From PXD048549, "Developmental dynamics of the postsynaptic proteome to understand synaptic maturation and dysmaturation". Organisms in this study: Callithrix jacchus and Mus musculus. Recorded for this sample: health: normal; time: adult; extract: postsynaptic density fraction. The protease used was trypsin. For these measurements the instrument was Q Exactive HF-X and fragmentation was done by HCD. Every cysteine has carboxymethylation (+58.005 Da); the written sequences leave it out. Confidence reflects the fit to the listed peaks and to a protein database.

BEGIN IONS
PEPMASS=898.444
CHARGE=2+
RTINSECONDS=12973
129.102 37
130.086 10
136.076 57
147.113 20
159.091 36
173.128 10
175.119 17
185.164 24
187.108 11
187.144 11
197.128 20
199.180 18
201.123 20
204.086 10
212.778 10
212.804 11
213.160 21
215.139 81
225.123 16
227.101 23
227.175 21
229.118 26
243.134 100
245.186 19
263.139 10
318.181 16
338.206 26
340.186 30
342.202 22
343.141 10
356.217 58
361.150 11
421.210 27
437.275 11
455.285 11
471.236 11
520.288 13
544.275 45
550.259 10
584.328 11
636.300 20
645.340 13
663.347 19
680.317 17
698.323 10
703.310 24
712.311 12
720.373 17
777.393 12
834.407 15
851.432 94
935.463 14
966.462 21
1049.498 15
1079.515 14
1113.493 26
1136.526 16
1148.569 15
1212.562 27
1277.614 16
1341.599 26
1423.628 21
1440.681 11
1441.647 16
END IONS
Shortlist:
- EILVEVM(ox)DPSFVCLK | 99%
Modifications: oxidation on M7; Elemental formula: C80H130N16O26S2; Theoretical neutral mass: 1794.8784 Da; Explained intensity: 57%; Bond coverage: 9 of 14; Species: Callithrix jacchus; Precursor neutral mass: 1794.873 Da; Termini: one end was not made by the enzyme; Order not fixed by the main ion series: E1-I2, P9-V12, C13-L14
Interpreted peaks: 129.102 -> y1-H2O; 130.086 -> y1-NH3; 147.113 -> y1; 185.164 -> LV-CO internal; 199.180 -> IL-CO internal; 201.123 -> VE-CO internal; 213.160 -> LV internal; 215.139 -> a2; 225.123 -> b2-H2O; 227.175 -> IL internal; 229.118 -> VE internal; 243.134 -> b2; 338.206 -> b3-H2O; 342.202 -> LVE internal; 356.217 -> b3; 421.210 -> y3; 437.275 -> b4-H2O; 455.285 -> b4; 584.328 -> b5; 834.407 -> y7-NH3; 851.432 -> y7; 966.462 -> y8; 1049.498 -> y9-CH4SO; 1113.493 -> y9; 1148.569 -> y10-CH4SO; 1212.562 -> y10; 1277.614 -> y11-CH4SO; 1341.599 -> y11; 1440.681 -> y12